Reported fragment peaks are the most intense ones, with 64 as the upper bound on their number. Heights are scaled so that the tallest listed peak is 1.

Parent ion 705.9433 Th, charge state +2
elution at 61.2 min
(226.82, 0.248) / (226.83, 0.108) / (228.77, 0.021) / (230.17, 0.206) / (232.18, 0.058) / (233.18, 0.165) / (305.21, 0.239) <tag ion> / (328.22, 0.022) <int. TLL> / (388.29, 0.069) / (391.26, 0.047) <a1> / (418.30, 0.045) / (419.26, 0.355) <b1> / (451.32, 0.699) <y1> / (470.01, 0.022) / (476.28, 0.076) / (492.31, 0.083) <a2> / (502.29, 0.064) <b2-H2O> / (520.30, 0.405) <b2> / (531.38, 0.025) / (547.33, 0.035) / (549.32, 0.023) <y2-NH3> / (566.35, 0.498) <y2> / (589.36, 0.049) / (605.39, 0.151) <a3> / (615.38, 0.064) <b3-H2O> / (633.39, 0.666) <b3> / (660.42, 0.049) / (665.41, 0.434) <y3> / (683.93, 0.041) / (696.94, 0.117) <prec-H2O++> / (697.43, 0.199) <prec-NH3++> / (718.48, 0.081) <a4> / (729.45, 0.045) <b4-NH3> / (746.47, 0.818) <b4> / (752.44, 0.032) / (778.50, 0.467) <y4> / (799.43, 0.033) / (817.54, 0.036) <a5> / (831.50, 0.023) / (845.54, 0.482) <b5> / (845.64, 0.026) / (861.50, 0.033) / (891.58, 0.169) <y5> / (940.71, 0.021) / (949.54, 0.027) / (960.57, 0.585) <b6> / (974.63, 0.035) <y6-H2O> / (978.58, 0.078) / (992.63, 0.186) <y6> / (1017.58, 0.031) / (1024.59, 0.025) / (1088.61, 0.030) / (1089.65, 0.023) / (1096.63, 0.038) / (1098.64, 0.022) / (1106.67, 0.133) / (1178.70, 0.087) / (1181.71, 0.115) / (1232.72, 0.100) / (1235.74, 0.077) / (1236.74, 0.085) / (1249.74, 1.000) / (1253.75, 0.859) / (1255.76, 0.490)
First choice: [+304.2071]-NTLLVDK[+304.2071] (high)
Theoretical neutral mass: 1409.8739 Da
Precursor error: -1.3 ppm
Share of listed intensity explained: 60%
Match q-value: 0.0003
Source protein: DNA-directed RNA polymerase subunit beta (rpoB, Q6MJ09)
Protein's organism: Bdellovibrio bacteriovorus
Neutral mass: 1409.872 Da

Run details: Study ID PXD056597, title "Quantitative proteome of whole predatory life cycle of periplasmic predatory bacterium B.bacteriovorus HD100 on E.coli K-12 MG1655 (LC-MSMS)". Sample species: Bdellovibrio bacteriovorus HD100. The sample: strain: HD100 and K-12 MG1655; material: cell pellet; genotype: wild type; medium: Ca/HEPES buffer. Digest: trypsin. Spectra were acquired on Orbitrap Fusion Lumos.